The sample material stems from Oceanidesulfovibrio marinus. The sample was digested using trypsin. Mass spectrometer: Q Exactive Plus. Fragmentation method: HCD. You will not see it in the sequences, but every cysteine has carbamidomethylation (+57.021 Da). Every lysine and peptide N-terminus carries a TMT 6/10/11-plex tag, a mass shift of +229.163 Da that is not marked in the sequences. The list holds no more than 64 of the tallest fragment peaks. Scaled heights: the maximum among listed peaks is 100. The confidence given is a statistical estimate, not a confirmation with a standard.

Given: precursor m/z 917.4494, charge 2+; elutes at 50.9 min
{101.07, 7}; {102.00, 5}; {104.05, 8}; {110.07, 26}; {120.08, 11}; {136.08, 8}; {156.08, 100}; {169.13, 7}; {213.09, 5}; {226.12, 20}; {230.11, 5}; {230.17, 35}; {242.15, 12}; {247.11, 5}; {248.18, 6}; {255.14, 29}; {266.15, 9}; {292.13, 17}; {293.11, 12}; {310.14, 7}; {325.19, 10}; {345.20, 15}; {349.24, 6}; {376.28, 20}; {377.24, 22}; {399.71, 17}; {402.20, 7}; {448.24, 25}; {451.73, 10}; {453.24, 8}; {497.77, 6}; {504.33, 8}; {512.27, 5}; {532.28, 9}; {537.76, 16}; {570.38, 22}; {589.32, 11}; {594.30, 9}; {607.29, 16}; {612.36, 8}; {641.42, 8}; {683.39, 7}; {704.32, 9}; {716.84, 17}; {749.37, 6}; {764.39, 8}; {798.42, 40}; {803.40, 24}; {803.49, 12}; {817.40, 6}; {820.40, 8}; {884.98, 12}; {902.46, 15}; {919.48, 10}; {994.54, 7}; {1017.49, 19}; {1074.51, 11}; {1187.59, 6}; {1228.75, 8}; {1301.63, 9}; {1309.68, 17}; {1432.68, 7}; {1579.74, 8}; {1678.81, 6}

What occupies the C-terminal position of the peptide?
Histidine (H)

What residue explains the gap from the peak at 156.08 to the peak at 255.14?
The spacing of 99.06 matches valine (V), whose residue mass is 99.07.

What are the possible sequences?
DAGCAVVDGLNMFVH (99%)

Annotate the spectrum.
156.08 is y1; 230.17 is whole tag; 255.14 is y2; 110.07 is imm H; 803.40 is b6; 1017.49 is b8; 345.20 is b1; 902.46 is b7; 1074.51 is b9; 120.08 is imm F; 704.32 is b5; 1301.63 is b11; 1579.74 is b13; 104.05 is imm M; 1432.68 is b12; 817.40 is y7; 1678.81 is b14; 1187.59 is b10

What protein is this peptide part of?
Shikimate dehydrogenase (NADP(+)) (aroE, A0ABX6NK50), residues 236 to 250.

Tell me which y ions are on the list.
y1, y2 and y7.